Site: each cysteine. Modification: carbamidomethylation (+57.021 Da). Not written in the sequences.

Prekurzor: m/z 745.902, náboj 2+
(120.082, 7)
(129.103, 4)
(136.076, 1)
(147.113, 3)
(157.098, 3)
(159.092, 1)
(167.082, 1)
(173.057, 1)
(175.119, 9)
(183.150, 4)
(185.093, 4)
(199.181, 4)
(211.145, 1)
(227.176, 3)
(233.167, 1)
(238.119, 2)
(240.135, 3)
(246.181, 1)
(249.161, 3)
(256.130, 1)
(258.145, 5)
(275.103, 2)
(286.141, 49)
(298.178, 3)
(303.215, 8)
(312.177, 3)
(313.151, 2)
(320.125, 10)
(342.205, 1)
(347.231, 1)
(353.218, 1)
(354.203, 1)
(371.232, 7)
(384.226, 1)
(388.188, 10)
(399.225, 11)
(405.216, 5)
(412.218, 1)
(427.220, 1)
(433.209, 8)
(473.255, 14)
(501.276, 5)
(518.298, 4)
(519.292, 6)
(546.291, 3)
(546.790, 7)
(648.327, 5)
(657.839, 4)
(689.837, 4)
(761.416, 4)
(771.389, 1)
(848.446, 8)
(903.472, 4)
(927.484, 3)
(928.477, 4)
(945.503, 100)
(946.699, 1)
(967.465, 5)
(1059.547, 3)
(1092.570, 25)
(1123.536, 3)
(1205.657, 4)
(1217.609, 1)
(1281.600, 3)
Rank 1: GDLLFPSIESEKR [near certain, 99%]
Modified residues: none | Chemical formula: C66H107N17O22 | Intensity explained: 76% | Residues the ladder does not order: G1-D2
Assignments: [(945.503, "y8"), (286.141, "b3"), (1092.570, "y9"), (473.255, "y8(2+)"), (399.225, "b4"), (175.119, "y1"), (303.215, "y2"), (848.446, "y7"), (546.790, "y9(2+)"), (371.232, "a4"), (120.082, "Imm-F"), (519.292, "y4"), (648.327, "y5"), (501.276, "y4-H2O"), (258.145, "a3"), (761.416, "y6"), (185.093, "PS internal"), (518.298, "a5"), (199.181, "LL-CO internal"), (1205.657, "y10"), (928.477, "y8-NH3"), (927.484, "y8-H2O"), (298.178, "PSI internal"), (157.098, "PS-CO internal"), (546.291, "b5"), (227.176, "LL internal"), (1059.547, "b10"), (167.082, "PS-H2O internal"), (427.220, "PSIE internal"), (173.057, "b2"), (342.205, "DLL internal")]

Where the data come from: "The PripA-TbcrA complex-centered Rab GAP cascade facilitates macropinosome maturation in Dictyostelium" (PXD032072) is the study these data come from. Species: Dictyostelium discoideum. The digesting enzyme was trypsin. Spectra from Q Exactive, fragmentation method HCD.